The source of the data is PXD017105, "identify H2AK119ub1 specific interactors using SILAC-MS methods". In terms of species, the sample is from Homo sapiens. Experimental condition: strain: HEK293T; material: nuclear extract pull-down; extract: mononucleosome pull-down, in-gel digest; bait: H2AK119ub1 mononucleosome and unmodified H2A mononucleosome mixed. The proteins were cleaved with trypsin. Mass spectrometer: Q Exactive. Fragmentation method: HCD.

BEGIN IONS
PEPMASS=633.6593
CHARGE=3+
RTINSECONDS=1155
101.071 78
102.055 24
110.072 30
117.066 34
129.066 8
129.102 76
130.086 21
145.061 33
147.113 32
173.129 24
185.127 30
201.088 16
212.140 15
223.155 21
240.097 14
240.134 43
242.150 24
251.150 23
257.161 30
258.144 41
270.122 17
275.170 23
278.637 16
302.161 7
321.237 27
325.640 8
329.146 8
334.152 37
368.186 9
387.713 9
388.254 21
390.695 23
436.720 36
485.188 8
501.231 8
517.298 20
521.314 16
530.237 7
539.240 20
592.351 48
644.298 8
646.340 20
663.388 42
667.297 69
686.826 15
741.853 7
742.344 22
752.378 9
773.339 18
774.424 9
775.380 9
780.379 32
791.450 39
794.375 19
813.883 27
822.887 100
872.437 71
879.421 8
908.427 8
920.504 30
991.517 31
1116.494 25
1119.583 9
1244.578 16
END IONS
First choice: HLC[Carbamidomethyl]QQLQAEQAAAEK[Label:13C(6)15N(2)]R[Label:13C(6)15N(4)] (prob. 99%)
Chemical formula: C65[13C]12H129N21[15N]6O26S
Explained intensity: 45%
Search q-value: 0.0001
Species: Homo sapiens
Ion assignments: 101.071: imm(Q), 872.437: y15-H2O++, 667.297: b5+, 592.351: y5+, 663.388: y6+, 791.450: y7+, 334.152: b5++, 780.379: b6+, 991.517: y9+, 110.072: imm(H), 185.127: y1+, 321.237: y2+, 102.055: imm(E), 390.695: b6++, 251.150: b2+, 223.155: a2+, 539.240: b4+, 270.122: b4++, 521.314: y4+, 387.713: y7-NH3++, 774.424: y7-NH3+, 1119.583: y10+, 325.640: b5-NH3++, 908.427: b7+, 329.146: internal QAE, 530.237: internal LC[Carbamidomethyl]QQ